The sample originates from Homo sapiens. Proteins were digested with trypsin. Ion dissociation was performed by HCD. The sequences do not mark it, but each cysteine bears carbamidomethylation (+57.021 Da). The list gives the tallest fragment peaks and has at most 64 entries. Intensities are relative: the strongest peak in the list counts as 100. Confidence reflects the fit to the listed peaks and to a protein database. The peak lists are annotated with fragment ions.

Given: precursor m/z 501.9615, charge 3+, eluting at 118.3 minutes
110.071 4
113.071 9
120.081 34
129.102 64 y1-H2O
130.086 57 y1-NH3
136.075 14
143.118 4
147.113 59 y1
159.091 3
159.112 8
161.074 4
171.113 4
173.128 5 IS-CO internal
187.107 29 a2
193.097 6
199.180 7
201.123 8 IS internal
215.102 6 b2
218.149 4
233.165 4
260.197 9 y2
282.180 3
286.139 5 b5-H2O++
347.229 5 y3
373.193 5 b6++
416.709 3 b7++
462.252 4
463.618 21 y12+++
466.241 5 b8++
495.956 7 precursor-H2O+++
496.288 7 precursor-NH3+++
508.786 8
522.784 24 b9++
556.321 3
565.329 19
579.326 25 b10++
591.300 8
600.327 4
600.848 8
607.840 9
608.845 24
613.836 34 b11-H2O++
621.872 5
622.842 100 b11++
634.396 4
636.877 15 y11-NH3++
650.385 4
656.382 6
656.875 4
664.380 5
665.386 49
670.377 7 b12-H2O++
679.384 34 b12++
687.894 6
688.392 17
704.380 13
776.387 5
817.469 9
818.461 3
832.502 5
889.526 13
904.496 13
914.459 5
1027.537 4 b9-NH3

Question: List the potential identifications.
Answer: DVSRMRSVLISLK
Confidence in the match: confident